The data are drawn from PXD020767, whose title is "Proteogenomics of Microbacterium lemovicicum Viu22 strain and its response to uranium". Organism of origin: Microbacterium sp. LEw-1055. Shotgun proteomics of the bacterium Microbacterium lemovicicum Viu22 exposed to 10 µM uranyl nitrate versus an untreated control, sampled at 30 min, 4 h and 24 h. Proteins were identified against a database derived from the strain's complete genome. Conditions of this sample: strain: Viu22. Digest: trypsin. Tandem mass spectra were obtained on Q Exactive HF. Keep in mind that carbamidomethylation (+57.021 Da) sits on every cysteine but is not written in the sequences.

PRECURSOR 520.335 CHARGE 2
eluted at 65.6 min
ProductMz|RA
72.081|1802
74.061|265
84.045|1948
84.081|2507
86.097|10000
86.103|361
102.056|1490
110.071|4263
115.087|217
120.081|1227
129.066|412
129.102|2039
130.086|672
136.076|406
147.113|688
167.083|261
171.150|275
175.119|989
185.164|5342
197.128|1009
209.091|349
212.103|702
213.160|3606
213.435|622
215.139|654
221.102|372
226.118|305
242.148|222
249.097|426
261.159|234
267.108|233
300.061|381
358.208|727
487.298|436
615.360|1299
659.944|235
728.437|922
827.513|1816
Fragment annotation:
y1	175.119
y4	487.298
y5	615.360
y6	728.437
y7	827.513
b2	213.160
a2	185.164
int(LQ)	242.148
Imm-V	72.081
Imm-Q-NH3	84.045
Imm-L/I	86.097
Suggested sequence: IVVLQQALR
Reliability: almost certain
Formula: C47H86N14O12
Matched intensity: 57%
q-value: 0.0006
Protein: Carbamoyl phosphate synthase large chain (carB, A0A147F5A9)
Residues: 432-440
Neutral mass: 1038.655 Da
Residues the ladder does not order: I1-V2, Q6-L8